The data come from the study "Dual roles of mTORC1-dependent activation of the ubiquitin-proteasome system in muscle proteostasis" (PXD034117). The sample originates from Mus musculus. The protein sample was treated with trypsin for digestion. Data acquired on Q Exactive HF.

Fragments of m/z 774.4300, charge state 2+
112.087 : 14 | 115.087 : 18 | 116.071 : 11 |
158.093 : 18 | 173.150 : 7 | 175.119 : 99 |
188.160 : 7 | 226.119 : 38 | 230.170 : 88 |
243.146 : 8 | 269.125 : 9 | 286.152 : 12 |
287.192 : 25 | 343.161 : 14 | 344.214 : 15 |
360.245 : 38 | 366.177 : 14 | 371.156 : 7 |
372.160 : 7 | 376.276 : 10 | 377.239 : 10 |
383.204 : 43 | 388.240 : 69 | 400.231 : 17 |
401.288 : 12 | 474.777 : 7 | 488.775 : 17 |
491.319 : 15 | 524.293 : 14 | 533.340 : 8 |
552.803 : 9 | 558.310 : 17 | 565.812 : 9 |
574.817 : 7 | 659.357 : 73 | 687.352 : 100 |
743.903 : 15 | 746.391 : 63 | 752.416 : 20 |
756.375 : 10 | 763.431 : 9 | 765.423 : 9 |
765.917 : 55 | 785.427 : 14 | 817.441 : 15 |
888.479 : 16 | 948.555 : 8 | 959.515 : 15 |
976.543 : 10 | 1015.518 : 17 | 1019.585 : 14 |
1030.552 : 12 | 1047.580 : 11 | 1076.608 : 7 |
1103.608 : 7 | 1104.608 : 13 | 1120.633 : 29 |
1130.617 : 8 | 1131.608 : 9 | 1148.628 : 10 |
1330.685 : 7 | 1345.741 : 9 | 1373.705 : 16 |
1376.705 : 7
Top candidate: (tmt)-FRTEAAAATPQR
Match confidence: 99%
Mods: a TMT 6/10/11-plex tag on the N-terminus
Formula: C64[13C]4H111N20[15N]O20
Theoretical neutral mass: 1546.8419 Da
Cleavages seen: 7 of 11
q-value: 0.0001
Organism: Mus musculus
Precursor neutral mass: 1546.845 Da
Residues the ladder does not order: T3-E4, P10-Q11
Assigned peaks: 112.087 imm R-NH3 | 158.093 y1-NH3 | 175.119 y1 | 230.170 tag ion | 286.152 y2-NH3 | 343.161 internal EAAA | 377.239 b1 | 383.204 y3-NH3 | 400.231 y3 | 488.775 b7(2+) | 524.293 b8(2+) | 533.340 b2 | 565.812 b9-H2O(2+) | 574.817 b9(2+) | 763.431 b4 | 765.423 precursor-H2O(2+) | 765.917 precursor-NH3(2+) | 785.427 y8 | 817.441 b5-NH3 | 888.479 b6-NH3 | 959.515 b7-NH3 | 976.543 b7 | 1015.518 y10 | 1019.585 a8 | 1030.552 b8-NH3 | 1047.580 b8 | 1120.633 a9 | 1130.617 b9-H2O | 1131.608 b9-NH3 | 1148.628 b9